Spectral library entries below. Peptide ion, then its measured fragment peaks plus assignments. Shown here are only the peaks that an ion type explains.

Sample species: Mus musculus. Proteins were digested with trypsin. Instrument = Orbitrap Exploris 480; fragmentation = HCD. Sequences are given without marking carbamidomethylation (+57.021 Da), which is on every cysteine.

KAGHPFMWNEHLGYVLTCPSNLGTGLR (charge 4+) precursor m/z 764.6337
914.506 <100> [y(9)]  503.294 <63> [y(5)]  884.426 <63> [b(15)^2]  834.891 <60> [b(14)^2]  133.043 <41> [immonium C(cam)]  394.220 <34> [b(4)]  982.486 <28> [b(17)-18^2]  457.756 <27> [y(9)^2]
730.421 <27> [y(7)]  753.359 <26> [b(13)^2]  940.967 <26> [b(16)^2]  817.454 <25> [y(8)]  616.379 <23> [y(6)]  724.848 <18> [b(12)^2]  110.071 <16> [immonium H]  668.304 <15> [b(11)^2]
897.484 <15> [y(9)-17]  1074.536 <12> [y(10)]  299.135 <10> [int PSN]  175.119 <9> [y(1)]  446.272 <8> [y(4)]  991.491 <8> [b(17)^2]  896.497 <8> [y(9)-18]  537.772 <8> [y(10)^2]
185.092 <7> [int PS]  157.097 <7> [int PS-28]  556.932 <7> [b(14)^3]  195.088 <7> [int GH]  449.246 <6> [y(9)-17^2]  1071.510 <6> [b(18)^2]  1198.547 <6> [b(10)]  1175.583 <5> [y(11)]
1063.001 <5> [b(18)-17^2]  345.223 <5> [y(3)]  502.573 <5> [b(13)^3]  1057.514 <5> [y(10)-17]  136.076 <4> [immonium Y]  826.375 <4> [b(14)-17^2]  661.329 <4> [b(17)^3]  769.376 <4> [b(7)]
281.125 <4> [int PSN-18]  800.431 <4> [y(8)-17]  713.394 <4> [y(7)-17]  266.123 <4> [int AGH]  262.086 <4> [int TC]  528.768 <4> [y(10)-18^2]  1335.616 <4> [b(11)]
Chance of being right: 99%